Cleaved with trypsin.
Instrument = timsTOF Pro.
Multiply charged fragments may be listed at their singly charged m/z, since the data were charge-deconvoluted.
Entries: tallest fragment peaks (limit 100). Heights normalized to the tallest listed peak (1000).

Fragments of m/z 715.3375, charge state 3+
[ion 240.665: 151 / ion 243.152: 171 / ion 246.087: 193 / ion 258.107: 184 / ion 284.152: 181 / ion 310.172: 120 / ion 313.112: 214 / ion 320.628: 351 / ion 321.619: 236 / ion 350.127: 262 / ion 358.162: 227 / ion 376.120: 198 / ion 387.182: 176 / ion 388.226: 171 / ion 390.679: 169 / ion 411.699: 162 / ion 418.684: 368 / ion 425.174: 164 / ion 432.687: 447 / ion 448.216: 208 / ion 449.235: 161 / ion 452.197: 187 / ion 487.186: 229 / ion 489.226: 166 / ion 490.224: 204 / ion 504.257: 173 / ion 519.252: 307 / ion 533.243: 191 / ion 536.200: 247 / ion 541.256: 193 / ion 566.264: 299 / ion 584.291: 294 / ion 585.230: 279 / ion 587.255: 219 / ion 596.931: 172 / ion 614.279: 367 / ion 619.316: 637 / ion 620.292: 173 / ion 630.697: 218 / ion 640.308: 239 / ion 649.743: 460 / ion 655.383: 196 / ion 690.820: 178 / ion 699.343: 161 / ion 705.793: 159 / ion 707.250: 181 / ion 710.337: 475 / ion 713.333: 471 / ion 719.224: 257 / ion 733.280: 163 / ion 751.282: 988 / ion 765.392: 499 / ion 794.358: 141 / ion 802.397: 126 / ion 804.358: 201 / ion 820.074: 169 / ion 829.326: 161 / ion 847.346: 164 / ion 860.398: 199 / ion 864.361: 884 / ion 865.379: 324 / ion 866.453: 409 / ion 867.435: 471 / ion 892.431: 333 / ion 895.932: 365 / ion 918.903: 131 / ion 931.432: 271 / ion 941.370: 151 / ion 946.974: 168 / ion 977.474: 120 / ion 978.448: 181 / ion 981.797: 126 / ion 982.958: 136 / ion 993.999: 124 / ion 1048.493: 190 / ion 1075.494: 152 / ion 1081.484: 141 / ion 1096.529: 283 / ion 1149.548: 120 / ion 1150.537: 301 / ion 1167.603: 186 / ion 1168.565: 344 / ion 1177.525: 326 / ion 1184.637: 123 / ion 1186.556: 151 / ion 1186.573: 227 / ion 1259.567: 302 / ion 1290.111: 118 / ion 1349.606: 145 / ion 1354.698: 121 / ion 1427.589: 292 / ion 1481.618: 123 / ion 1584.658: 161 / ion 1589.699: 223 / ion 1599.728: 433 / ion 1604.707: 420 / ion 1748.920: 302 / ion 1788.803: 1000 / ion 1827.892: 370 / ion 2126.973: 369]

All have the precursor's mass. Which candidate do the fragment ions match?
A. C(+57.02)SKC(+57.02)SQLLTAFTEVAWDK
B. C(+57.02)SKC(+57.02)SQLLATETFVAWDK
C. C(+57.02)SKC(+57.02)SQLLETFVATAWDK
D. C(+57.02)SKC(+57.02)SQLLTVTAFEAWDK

B (C(+57.02)SKC(+57.02)SQLLATETFVAWDK).

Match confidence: confident, 99%
Peak labels: 751.282 is b6+; 864.361 is b7+; 765.392 is y6+; 432.687 is b7++; 866.453 is y7+; 519.252 is y4+; 1150.537 is y10-NH3+; 566.264 is b10-H2O++; 584.291 is y10++; 1096.529 is y9+; 536.200 is b4+; 448.216 is y3+; 1048.493 is b9+; 978.448 is y8-NH3+; 504.257 is int FVAW; 489.226 is b8++; 847.346 is b7-NH3+; 733.280 is b6-H2O+; 977.474 is y8-H2O+; 1149.548 is b10+